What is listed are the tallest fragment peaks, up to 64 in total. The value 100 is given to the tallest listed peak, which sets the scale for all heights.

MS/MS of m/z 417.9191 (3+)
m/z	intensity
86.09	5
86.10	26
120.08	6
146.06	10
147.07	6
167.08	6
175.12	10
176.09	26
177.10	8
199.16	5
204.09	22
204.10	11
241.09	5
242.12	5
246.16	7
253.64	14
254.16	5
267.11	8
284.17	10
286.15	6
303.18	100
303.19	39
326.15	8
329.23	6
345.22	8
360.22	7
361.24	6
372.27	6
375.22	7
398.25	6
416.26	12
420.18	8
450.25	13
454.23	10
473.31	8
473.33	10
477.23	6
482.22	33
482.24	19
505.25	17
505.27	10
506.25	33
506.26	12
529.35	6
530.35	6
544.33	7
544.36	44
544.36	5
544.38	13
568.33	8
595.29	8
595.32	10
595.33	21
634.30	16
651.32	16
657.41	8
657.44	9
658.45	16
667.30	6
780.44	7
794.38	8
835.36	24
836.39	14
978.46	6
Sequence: MRGHIIAIGRK, probability 0.99
Mods: none | Molecular formula: C54H98N20O12S | Monoisotopic mass: 1250.7394 Da | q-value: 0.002 | Observed mass: 1250.735 Da
Fragment annotation: immonium L/I = 86.09 | y6++ = 329.23 | y3 = 360.22 | a4 = 454.23 | y4 = 473.31 | b4 = 482.22 | b10-H2O++ = 544.33 | y5 = 544.36 | b5 = 595.32 | y6 = 657.44

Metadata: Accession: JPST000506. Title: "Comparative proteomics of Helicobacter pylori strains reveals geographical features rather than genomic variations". Sample details: organism: Helicobacter pylori. Peptides were generated by digestion with trypsin.